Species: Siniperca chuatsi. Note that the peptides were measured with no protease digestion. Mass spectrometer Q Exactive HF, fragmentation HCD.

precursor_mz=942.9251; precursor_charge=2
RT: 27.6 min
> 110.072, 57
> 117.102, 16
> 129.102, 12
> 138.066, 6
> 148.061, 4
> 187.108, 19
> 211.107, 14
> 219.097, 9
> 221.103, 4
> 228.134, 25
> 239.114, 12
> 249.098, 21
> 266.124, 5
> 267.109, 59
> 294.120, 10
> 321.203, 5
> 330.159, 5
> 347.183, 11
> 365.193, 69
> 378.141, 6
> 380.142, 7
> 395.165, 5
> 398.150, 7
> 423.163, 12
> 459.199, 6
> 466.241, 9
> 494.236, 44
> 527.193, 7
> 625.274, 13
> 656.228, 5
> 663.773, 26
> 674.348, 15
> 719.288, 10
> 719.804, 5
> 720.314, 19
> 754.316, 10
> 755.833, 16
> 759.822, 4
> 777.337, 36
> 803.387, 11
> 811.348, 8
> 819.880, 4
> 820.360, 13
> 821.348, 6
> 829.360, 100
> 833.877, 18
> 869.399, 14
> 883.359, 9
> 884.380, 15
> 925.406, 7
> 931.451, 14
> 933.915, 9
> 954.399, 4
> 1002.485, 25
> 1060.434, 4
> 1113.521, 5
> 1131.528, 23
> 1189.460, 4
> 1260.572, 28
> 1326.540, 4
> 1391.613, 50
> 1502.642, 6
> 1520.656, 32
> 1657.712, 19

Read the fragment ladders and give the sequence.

Precursor m/z 942.9251 at 2+ works out to 1883.836 Da neutral mass.

y ladder, starting at 19.018 for water plus a proton, read from the C-terminus:
y1 148.061: +129.043 = E
y2 219.097: +71.036 = A
y? 674.348: +455.251 = a stretch that the mass alone does not identify
y? 803.387: +129.039 = E
y? 931.451: +128.064 = Q
y? 1002.485: +71.034 = A
y? 1131.528: +129.043 = E
y? 1260.572: +129.044 = E
y? 1391.613: +131.041 = M
y? 1520.656: +129.043 = E
y? 1657.712: +137.056 = H
Delta mass, final y ion to intact peptide (MH+): 227.13 = a gap (could be A + R, or L/I + N, or Q + V, in either order)

b-ion ladder, read starting at the N-terminus, from a single proton (1.007):
b2 228.134: +227.127 = a gap (could be A + R, or L/I + N, or Q + V, in either order)
b3 365.193: +137.059 = H
b4 494.236: +129.043 = E
b5 625.274: +131.038 = M
b6 754.316: +129.042 = E
b7 883.359: +129.043 = E
b8 954.399: +71.040 = A

Result: (227.127 Da)HEMEEAQE(455.251 Da)AE, incomplete where a mass is shown.

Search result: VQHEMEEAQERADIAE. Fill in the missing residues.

227.127 Da is VQ, whose residues add up to 227.127.
455.251 Da is RADI, whose residues add up to 455.249.
Calculated mass 1883.832 Da; observed 1883.836 Da.

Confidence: 0.99
Marked peaks: 829.36 [y14(2+)], 365.19 [b3], 267.11 [int. HE], 110.07 [immonium H], 1391.61 [y12], 494.24 [b4], 777.34 [b13(2+)], 1520.66 [y13], 1260.57 [y11], 1002.49 [y9], 228.13 [b2], 1131.53 [y10], 249.10 [int. HE-18], 1657.71 [y14], 833.88 [b14(2+)], 674.35 [y6], 884.38 [y15-18(2+)], 869.40 [b15(2+)], 931.45 [y8], 211.11 [b2-17], 820.36 [y14-18(2+)], 625.27 [b5], 239.11 [int. HE-28], 347.18 [b3-18], 803.39 [y7], 754.32 [b6], 933.92 [precursor-18(2+)], 466.24 [a4], 883.36 [b7], 219.10 [y2], 398.15 [int. HEM], 380.14 [int. HEM-18], 527.19 [int. HEME], 1502.64 [y13-18], 266.12 [int. QH], 1113.52 [y10-18], 395.17 [int. QHE], 148.06 [y1], 954.40 [b8]